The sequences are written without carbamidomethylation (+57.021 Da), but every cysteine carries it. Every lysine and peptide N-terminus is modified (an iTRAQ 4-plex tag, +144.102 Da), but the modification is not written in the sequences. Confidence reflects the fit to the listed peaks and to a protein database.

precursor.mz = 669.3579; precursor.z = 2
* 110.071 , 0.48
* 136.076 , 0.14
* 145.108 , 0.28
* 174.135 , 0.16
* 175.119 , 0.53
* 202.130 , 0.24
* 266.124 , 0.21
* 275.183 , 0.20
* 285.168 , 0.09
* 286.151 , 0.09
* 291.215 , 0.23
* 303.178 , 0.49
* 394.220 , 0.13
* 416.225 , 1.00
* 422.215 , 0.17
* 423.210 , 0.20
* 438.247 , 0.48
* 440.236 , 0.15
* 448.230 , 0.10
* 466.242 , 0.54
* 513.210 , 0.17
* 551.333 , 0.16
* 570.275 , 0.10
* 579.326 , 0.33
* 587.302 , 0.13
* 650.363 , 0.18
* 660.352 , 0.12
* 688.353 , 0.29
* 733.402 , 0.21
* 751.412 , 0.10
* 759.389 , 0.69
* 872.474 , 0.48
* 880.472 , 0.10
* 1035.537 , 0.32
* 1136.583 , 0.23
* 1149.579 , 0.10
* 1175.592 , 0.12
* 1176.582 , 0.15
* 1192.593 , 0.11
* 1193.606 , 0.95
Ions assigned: 175.119 [y1], 440.236 [y3], 587.302 [y4], 688.353 [y5], 759.389 [y6], 872.474 [y7], 1136.583 [y9], 202.130 [b1], 303.178 [b2], 466.242 [b3], 579.326 [b4], 650.363 [b5], 751.412 [b6], 1035.537 [b8], 286.151 [y2-NH3], 423.210 [y3-NH3], 570.275 [y4-NH3], 285.168 [b2-H2O], 448.230 [b3-H2O], 733.402 [b6-H2O], 880.472 [b7-H2O], 174.135 [a1], 275.183 [a2], 438.247 [a3], 551.333 [a4], 660.352 [precursor-H2O++], 266.124 [HQ internal], 110.071 [immonium H], 136.076 [immonium Y], 145.108 [intact tag]
Call: GTYLATFHQR, probability 99%
PTMs: only the fixed ones
Monoisotopic mass: 1336.7010 Da
Explained intensity: 71%
Cleavages seen: 9 of 9
Protein's organism: Mus musculus
Neutral mass: 1336.701 Da
Order not fixed by the main ion series: none

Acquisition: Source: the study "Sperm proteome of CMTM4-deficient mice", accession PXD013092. The specimen is from Mus musculus. Digestion of the proteins employed trypsin. Data were collected on Q Exactive.